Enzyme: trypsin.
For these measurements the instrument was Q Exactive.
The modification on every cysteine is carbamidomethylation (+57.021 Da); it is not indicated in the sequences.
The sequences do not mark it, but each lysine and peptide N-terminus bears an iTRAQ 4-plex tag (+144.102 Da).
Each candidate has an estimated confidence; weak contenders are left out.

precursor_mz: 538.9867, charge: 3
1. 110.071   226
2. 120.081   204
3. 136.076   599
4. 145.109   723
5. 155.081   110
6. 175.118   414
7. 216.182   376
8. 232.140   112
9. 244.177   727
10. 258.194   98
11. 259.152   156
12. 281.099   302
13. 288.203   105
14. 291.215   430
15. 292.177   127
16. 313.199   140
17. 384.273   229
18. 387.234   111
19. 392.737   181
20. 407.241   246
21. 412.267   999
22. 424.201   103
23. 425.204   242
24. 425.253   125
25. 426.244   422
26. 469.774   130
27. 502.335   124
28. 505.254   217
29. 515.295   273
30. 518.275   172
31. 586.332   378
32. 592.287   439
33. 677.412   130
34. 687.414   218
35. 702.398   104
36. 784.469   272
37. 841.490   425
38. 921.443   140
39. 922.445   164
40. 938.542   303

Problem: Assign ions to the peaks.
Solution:
m/z 145.109: tag ion
m/z 175.118: y1
m/z 288.203: y2
m/z 313.199: b2
m/z 384.273: a3
m/z 392.737: y7++
m/z 412.267: b3
m/z 469.774: y9++
m/z 502.335: y4
m/z 677.412: b6
m/z 687.414: y6
m/z 784.469: y7
m/z 841.490: y8
m/z 938.542: y9

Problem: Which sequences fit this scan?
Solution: PAVPPAPGPGQLTLR, probability 99%

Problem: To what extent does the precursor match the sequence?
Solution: The theoretical m/z is 538.9864, which gives an error of +0.5 ppm.